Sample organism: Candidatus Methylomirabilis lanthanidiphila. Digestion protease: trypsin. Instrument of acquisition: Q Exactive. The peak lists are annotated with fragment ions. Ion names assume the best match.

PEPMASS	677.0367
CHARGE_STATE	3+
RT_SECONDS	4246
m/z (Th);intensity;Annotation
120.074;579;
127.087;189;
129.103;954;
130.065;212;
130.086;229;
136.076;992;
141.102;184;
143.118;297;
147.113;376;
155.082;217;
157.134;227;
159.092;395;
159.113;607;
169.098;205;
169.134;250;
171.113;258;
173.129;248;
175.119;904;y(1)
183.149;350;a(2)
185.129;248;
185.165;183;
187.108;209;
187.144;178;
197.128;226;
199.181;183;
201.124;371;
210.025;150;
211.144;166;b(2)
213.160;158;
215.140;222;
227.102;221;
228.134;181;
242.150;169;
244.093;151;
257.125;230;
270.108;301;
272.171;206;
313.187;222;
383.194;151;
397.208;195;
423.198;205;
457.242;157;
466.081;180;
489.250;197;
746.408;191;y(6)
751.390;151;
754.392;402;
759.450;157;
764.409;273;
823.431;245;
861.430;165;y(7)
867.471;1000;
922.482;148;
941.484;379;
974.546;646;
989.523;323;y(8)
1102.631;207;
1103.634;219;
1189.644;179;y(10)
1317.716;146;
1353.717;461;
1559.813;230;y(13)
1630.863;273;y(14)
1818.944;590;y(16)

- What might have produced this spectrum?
  LPSTALEQSIKDSLEIER, probability 99%

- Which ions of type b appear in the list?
  b2.

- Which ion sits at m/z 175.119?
  m/z 175.119 is due to y(1), that is, the last residue (R), charge 1+.

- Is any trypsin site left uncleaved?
  Missed cleavages: 1; C-terminal to K11.